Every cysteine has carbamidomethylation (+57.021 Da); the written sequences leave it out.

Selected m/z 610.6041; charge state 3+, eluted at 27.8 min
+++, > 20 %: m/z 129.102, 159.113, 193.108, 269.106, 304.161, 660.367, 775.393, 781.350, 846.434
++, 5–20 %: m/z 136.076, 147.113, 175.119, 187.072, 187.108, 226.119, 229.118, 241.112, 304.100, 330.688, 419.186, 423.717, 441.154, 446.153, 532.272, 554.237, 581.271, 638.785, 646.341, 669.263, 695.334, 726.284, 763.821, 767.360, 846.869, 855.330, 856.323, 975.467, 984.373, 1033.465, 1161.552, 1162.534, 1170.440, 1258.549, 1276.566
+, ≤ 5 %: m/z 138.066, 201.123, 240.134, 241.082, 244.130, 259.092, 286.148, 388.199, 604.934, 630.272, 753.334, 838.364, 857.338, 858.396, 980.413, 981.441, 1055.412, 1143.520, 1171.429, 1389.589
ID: HMGDLN[Deamidated]GEEADKLDER (prob. 0.99)
PTMs: deamidation on N6 | Intensity explained: 73% | Cleavages seen: 14 of 15 | Protein's organism: Homo sapiens | Order taken from the database: G3-D4
Explained peaks:
- 304.161: y(2)
- 269.106: b(2)
- 660.367: y(5)
- 775.393: y(6)
- 781.350: y(14)++
- 846.434: y(7)
- 175.119: y(1)
- 763.821: b(14)++
- 855.330: b(8)
- 532.272: y(4)
- 846.869: y(15)++
- 669.263: b(6)
- 419.186: y(3)
- 975.467: y(8)
- 581.271: y(10)++
- 441.154: b(4)
- 984.373: b(9)
- 726.284: b(7)
- 241.112: a(2)
- 695.334: y(12)++
- 1161.552: y(10)
- 1258.549: y(11)-H2O
- 554.237: b(5)
- 1276.566: y(11)
- 187.072: GE internal
- 1170.440: b(11)
- 330.688: y(5)++
- 638.785: y(11)++
- 229.118: DL internal
- 423.717: y(7)++
- 388.199: y(6)++
- 241.082: EE-H2O internal
- 244.130: DK internal
- 604.934: precursor-NH3+++
- 630.272: y(11)-NH3++
- 201.123: DL-CO internal
- 259.092: EE internal
- 286.148: y(2)-H2O
- 1143.520: y(10)-H2O
- 838.364: y(15)-NH3++
- 1055.412: b(10)

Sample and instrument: The sample under study is from Homo sapiens. Sample conditions: strain: LoVo. For digestion, trypsin was used. Precursor fragmentation: HCD.